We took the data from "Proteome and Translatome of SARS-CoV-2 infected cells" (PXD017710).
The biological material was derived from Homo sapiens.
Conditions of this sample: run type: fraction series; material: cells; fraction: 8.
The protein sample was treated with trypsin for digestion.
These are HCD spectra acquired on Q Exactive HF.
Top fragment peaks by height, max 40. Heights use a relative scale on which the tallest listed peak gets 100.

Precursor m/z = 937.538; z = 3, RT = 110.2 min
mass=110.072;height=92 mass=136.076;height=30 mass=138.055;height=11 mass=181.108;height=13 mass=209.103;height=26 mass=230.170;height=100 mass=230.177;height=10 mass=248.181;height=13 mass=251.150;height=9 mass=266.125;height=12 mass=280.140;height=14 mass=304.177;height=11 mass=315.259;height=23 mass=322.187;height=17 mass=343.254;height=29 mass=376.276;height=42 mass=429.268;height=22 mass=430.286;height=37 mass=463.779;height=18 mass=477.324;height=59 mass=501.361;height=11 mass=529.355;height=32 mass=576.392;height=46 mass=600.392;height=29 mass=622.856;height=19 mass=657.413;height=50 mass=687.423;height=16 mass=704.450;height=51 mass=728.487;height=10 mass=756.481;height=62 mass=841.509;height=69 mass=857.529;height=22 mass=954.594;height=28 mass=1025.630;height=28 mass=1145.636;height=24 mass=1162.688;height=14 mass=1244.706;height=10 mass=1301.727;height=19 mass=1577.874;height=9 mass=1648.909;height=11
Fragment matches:
- 110.072: imm H
- 136.076: imm Y
- 181.108: internal-AH-CO
- 209.103: internal-AH
- 230.170: cleaved tag
- 251.150: internal-IH
- 266.125: internal-HQ
- 280.140: internal-AHA
- 315.259: a1
- 322.187: internal-LAH
- 343.254: b1
- 376.276: y1
- 430.286: b2
- 477.324: y2
- 501.361: a3
- 529.355: b3
- 576.392: y3
- 600.392: b4
- 657.413: b5
- 687.423: y4-NH3
- 704.450: y4
- 728.487: a6
- 756.481: b6
- 841.509: y5
- 857.529: b7
- 954.594: y6
- 1025.630: y7
- 1145.636: b10
- 1162.688: y8
- 1244.706: b11
- 1301.727: b12
- 1577.874: b14
- 1648.909: b15
Likeliest peptide: [TMT6plex]-ISVAGVTSSNVGYLAHAIHQVTK[TMT6plex]
Conf.: firm, 99%
Calculated monoisotopic mass: 2809.5856 Da; Bonds covered: 19 of 22; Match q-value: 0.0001; Neutral mass: 2809.592 Da